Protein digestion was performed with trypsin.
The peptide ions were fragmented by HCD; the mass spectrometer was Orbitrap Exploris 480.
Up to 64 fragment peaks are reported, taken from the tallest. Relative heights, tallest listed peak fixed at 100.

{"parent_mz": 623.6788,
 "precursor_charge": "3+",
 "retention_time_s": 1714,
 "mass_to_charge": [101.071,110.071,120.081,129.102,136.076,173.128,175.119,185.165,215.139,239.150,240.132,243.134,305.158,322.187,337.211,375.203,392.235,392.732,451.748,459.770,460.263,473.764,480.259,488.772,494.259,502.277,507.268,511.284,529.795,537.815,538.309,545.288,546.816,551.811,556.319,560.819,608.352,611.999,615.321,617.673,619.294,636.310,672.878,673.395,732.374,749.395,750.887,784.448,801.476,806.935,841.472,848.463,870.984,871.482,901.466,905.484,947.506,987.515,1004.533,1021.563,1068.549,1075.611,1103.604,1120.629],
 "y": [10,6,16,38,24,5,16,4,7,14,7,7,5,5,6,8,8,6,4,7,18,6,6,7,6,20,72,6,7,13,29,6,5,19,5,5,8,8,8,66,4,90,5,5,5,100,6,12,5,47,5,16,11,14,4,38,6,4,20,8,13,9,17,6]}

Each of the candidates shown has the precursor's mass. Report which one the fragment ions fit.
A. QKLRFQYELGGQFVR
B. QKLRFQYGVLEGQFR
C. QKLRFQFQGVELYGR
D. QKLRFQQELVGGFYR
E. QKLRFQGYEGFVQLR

B. Series b and y, matched ions: 7 for A, 17 for B, 6 for C, 8 for D and 9 for E.

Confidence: near certain
Peak identities: 175.119 is y1 | 322.187 is y2 | 507.268 is y4 | 636.310 is y5 | 749.395 is y6 | 375.203 is y6(2+) | 848.463 is y7 | 905.484 is y8 | 1068.549 is y9 | 806.935 is y13(2+) | 870.984 is y14(2+) | 337.211 is b5(2+) | 801.476 is b6 | 1021.563 is b8 | 511.284 is b8(2+) | 1120.629 is b9 | 560.819 is b9(2+) | 305.158 is y2-NH3 | 732.374 is y6-NH3 | 239.150 is b2-H2O | 240.132 is b2-NH3 | 120.081 is b2-H2O(2+) | 784.448 is b6-NH3 | 392.235 is b6-H2O(2+) | 392.732 is b6-NH3(2+) | 947.506 is b7-NH3 | 473.764 is b7-H2O(2+) | 1004.533 is b8-NH3 | 502.277 is b8-H2O(2+) | 1103.604 is b9-NH3 | 551.811 is b9-H2O(2+) | 608.352 is b10-H2O(2+) | 672.878 is b11-H2O(2+) | 101.071 is a1 | 617.673 is p-H2O(3+) | 215.139 is int(LE-CO) | 243.134 is int(LE) | 136.076 is imm. Y | 871.482 is y14(2+) iso1